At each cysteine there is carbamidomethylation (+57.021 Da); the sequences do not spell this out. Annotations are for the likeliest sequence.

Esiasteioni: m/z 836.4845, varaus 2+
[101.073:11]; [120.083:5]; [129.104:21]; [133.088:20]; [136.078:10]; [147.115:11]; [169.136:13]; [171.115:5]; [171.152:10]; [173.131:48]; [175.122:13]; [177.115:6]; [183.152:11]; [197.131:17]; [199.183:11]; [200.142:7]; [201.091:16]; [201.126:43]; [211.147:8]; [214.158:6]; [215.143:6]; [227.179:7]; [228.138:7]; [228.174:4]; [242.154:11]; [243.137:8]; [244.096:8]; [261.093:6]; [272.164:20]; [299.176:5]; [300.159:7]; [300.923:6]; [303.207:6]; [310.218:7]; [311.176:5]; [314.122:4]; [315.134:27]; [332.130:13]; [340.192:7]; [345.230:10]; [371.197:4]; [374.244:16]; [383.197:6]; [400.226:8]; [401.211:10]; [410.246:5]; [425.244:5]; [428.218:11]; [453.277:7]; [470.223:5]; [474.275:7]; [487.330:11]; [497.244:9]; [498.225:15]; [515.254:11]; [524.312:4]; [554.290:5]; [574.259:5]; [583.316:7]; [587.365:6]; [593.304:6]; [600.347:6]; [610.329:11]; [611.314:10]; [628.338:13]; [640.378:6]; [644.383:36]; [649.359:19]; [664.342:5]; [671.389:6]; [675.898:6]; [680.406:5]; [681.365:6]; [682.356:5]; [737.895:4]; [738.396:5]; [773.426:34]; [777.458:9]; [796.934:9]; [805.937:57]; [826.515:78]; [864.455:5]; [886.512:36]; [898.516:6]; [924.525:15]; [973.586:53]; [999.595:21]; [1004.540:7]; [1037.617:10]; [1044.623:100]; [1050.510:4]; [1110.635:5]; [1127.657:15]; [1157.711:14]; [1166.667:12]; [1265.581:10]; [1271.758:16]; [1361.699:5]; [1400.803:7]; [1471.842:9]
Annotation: 147.12 = y_1, 303.21 = y_3, 374.24 = y_4, 487.33 = y_5, 826.52 = y_8, 973.59 = y_9, 1044.62 = y_10, 1157.71 = y_11, 1271.76 = y_12, 1400.80 = y_13, 1471.84 = y_14, 201.13 = b_2, 272.16 = b_3, 401.21 = b_4, 515.25 = b_5, 628.34 = b_6, 129.10 = y_1-H2O, 228.17 = y_2-H2O, 383.20 = b_4-H2O, 497.24 = b_5-H2O, 498.23 = b_5-NH3, 610.33 = b_6-H2O, 611.31 = b_6-NH3, 681.37 = b_7-H2O, 682.36 = b_7-NH3, 173.13 = a_2, 600.35 = a_6, 171.12 = VA internal, 183.15 = PL-CO internal, 200.14 = NI-CO internal, 201.09 = AE internal, 211.15 = PL internal, 215.14 = LE-CO internal, 228.14 = NI internal, 242.15 = IAG internal, 243.14 = LE internal, 244.10 = EN internal, 299.18 = NIA internal, 300.16 = VAE internal, 315.13 = AEN internal, 340.19 = PLE internal, 371.20 = EIAG internal, 428.22 = AENI internal, 453.28 = PLEI internal, 524.31 = PLEIA internal, 120.08 = immonium F
Matches:
  TVAENIAFPLEIAGVK (prob. 0.99)
PTMs: none | Formula: C77H126N18O23 | Error: +18.0 ppm | Backbone bonds with an ion: 11 of 15 | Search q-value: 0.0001 | Measured neutral mass: 1670.954 Da

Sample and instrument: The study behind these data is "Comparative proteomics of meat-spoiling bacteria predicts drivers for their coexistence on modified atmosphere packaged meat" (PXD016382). Sample conditions: material: bacterial cells; medium: meat simulation medium; time: exponential growth phase. The enzyme used for digestion was trypsin. How were the spectra acquired? On Q Exactive HF-X, using HCD.